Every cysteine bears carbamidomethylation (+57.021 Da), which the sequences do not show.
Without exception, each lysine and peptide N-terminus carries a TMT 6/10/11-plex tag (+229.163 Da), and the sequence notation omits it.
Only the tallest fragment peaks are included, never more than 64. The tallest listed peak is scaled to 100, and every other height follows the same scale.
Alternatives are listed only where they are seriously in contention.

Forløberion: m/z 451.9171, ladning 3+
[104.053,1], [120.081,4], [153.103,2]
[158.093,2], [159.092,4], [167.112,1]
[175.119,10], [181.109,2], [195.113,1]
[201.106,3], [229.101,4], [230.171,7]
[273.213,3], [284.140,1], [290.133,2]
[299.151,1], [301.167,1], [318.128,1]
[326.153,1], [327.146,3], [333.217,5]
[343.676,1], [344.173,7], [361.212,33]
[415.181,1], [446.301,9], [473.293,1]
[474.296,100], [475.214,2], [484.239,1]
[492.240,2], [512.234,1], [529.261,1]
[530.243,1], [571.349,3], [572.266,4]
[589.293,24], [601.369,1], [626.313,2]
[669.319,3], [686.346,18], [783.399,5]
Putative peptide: MLPPPPMWR (0.99)
PTMs: only the fixed ones; Molecular formula: C61[13C]4H101N14[15N]O12S2; Calculated mass: 1352.7300 Da; Error: -0.4 ppm; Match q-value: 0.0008; Source protein: RNA-binding protein with serine-rich domain 1 (RNPS1, Q15287); Protein positions: 256-264; Order not fixed by the main ion series: M7-W8
Explained peaks: [(104.053, "imm M"), (158.093, "y1-NH3"), (159.092, "imm W"), (175.119, "y1"), (195.113, "int PP"), (201.106, "int PM-CO"), (229.101, "int PM"), (230.171, "whole tag"), (290.133, "int MW-CO"), (318.128, "int MW"), (326.153, "int PPM"), (333.217, "a1"), (343.676, "y5^2+"), (344.173, "y2-NH3"), (361.212, "b1"), (415.181, "int PMW"), (446.301, "a2"), (474.296, "b2"), (475.214, "y3-NH3"), (492.240, "y3"), (512.234, "int PPMW"), (571.349, "b3"), (572.266, "y4-NH3"), (589.293, "y4"), (669.319, "y5-NH3"), (686.346, "y5"), (783.399, "y6")]

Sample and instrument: The sample analysed here came from Homo sapiens. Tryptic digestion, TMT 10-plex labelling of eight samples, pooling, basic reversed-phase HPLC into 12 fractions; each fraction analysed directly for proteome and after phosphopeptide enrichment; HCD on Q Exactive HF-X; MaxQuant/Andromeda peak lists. Recorded for this sample: strain: iPSC line with NKX2-1 GFP and SFTPC tdTomato reporters; material: iPSC-derived alveolar epithelial type 2 cells; genotype: doxycycline-inducible KRAS G12D in AAVS1; extract: whole proteome; tmt mix: doxycycline vs vehicle. Cleaved with trypsin. Source instrument: Q Exactive HF-X. Fragment m/z values are singly charged equivalents where a charge could be assigned, and as recorded otherwise.